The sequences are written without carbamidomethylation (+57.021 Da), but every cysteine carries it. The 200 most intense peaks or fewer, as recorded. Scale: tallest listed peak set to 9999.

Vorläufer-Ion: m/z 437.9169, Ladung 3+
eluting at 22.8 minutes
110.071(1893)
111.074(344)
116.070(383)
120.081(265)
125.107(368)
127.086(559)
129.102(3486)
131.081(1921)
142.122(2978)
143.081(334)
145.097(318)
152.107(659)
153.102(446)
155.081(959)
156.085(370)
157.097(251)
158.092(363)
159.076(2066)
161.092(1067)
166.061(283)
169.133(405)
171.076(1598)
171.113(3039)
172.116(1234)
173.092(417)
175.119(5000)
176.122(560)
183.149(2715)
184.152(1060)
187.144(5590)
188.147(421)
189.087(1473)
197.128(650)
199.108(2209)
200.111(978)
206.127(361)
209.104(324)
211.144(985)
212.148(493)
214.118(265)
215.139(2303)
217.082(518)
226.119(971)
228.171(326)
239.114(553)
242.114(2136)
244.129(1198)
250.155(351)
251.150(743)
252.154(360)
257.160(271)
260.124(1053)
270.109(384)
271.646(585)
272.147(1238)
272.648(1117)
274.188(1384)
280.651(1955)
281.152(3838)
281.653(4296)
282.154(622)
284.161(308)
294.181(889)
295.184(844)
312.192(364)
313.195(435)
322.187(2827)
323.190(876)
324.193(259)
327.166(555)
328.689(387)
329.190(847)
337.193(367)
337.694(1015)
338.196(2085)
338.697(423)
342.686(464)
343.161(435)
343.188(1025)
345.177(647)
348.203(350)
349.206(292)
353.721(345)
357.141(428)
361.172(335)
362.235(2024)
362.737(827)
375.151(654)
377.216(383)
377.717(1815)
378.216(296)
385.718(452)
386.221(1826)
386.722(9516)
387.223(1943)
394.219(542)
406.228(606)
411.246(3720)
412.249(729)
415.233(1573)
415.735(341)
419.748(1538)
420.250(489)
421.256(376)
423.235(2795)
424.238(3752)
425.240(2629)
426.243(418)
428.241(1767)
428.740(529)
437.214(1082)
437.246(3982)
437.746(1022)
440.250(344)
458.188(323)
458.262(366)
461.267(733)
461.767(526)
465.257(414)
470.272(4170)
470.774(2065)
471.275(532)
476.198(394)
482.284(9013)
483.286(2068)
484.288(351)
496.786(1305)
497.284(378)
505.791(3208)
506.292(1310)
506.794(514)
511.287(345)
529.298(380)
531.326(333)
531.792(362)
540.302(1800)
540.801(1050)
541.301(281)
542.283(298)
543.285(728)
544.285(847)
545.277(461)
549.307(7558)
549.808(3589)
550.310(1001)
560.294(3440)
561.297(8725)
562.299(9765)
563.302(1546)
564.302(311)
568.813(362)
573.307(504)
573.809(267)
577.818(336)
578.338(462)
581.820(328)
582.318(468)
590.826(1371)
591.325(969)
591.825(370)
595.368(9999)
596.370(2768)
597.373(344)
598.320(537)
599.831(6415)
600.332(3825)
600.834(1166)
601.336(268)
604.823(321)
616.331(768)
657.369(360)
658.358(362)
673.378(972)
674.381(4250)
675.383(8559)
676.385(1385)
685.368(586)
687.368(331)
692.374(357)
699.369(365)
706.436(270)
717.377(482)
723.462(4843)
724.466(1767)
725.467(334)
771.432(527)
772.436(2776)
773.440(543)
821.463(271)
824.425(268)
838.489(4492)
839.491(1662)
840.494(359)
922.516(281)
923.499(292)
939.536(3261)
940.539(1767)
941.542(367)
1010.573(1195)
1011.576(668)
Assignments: y5 at 595.368 | y4 at 482.284 | y10^2 at 549.307 | y11^2 at 599.831 | a2 at 187.144 | y1 at 175.119 | y6 at 723.462 | y7 at 838.489 | y8^2 at 470.272 | y11^2 isotope at 600.332 | y3 at 411.246 | y10^2 isotope at 549.808 | y8 at 939.536 | y9^2 at 505.791 | internal-LAH at 322.187 | y5 isotope at 596.370 | b2 at 215.139 | internal-TSA-H2O at 242.114 | y4 isotope at 483.286 | y8^2 isotope at 470.774 | y6^2 at 362.235 | H immonium at 110.071 | y10-H2O^2 at 540.302 | y6 isotope at 724.466 | y8 isotope at 940.539 | y7 isotope at 839.491 | y7^2 at 419.748 | y2 at 274.188 | y11-H2O^2 at 590.826 | y9^2 isotope at 506.292 | y9-H2O^2 at 496.786 | y9 at 1010.573 | y11^2 2nd isotope at 600.834 | internal-TSA at 260.124 | y10-H2O^2 isotope at 540.801 | y10^2 2nd isotope at 550.310 | y11-H2O^2 isotope at 591.325 | internal-LAH isotope at 323.190 | y6^2 isotope at 362.737 | y8-H2O^2 at 461.267 | y3 isotope at 412.249 | y9 isotope at 1011.576 | internal-SATD at 375.151 | b2-H2O at 197.128 | internal-TDK at 345.177 | y1 isotope at 176.122 | internal-TDK-H2O at 327.166 | y3-NH3 at 394.219 | y8^2 2nd isotope at 471.275 | y8-H2O^2 isotope at 461.767 | y9^2 2nd isotope at 506.794 | y7^2 isotope at 420.250 | b7 at 717.377 | y5-NH3 at 578.338 | a2 isotope at 188.147 | y4-NH3 at 465.257 | y9-H2O^2 isotope at 497.284 | internal-LAHV at 421.256 | y11-H2O^2 2nd isotope at 591.825 | y8 2nd isotope at 941.542 | internal-TDKL at 458.262 | b7-H2O at 699.369 | y1-NH3 at 158.092 | y3^2 at 206.127 | y7 2nd isotope at 840.494 | y4 2nd isotope at 484.288 | y6-NH3^2 at 353.721 | H immonium isotope at 111.074 | y5 2nd isotope at 597.373 | internal-TSAT at 361.172 | y6 2nd isotope at 725.467 | b3-H2O at 284.161 | y10-H2O^2 2nd isotope at 541.301 | y8-NH3 at 922.516 | y7-NH3 at 821.463 | y2-NH3 at 257.160 | y6-NH3 at 706.436 | y11^2 3rd isotope at 601.336 | internal-LAH 2nd isotope at 324.193
Call: ITSATDKLAHVR, almost certain, 99%
PTMs: none
Formula: C56H98N18O18
Mass error: -1.4 ppm
Intensity explained: 46%
Cleavages seen: 11 of 11
Precursor neutral mass: 1310.729 Da

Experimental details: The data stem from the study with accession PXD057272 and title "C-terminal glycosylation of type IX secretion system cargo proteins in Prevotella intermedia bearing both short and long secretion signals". Derived from Prevotella intermedia ATCC 25611 = DSM 20706. The digest was prepared with trypsin. The measurements were made on Orbitrap Fusion Lumos.